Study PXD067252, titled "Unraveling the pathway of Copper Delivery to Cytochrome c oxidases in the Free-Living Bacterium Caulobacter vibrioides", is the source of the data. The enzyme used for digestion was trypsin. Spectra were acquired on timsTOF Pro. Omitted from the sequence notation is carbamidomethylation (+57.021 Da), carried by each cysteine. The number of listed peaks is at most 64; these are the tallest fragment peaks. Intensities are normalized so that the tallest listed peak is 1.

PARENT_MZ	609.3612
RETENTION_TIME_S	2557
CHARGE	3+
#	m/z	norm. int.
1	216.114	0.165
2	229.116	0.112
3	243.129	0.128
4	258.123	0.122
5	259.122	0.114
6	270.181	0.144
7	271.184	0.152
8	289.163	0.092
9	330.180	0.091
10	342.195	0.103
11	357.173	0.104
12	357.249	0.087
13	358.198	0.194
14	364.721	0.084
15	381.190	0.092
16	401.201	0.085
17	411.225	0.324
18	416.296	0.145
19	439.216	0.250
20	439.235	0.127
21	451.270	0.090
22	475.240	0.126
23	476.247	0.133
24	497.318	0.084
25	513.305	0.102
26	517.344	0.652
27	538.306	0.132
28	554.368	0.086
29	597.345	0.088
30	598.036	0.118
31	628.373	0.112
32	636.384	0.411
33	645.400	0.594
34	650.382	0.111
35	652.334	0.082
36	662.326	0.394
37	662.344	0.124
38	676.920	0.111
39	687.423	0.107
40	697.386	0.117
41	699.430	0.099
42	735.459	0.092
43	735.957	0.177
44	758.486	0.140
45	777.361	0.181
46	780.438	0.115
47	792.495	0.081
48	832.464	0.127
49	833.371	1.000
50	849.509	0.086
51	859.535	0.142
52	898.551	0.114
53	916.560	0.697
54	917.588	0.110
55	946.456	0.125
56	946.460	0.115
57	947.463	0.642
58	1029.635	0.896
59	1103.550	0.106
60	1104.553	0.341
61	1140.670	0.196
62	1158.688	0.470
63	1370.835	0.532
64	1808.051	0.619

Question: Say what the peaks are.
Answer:
* 416.296 = y3 +LKR
* 517.344 = y4 +T
* 645.400 = y5 +Q
* 758.486 = y6 +L
* 859.535 = y7 +T
* 916.560 = y8 +G
* 1029.635 = y9 +L
* 1158.688 = y10 +E
* 636.384 = y11^2 +L
* 1370.835 = y12 +V
* 735.459 = y13^2 +V
* 849.509 = y15^2 +DI
* 357.173 = b3 +QDI
* 628.373 = y5-17
* 898.551 = y8-18
* 1140.670 = y10-18
* 676.920 = y12-18^2
* 439.216 = b4-17
* 650.382 = b6-18
* 229.116 = int DI
* 401.201 = int ELGT

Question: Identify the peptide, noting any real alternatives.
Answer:
#1 QDIVVLELGTLQTLKR 99%
Looks chimeric with: LGVLGDWWNR (2+, m/z 608.32): b3 270.181, y2 289.163, y3 475.240, y6 833.371, y7 946.456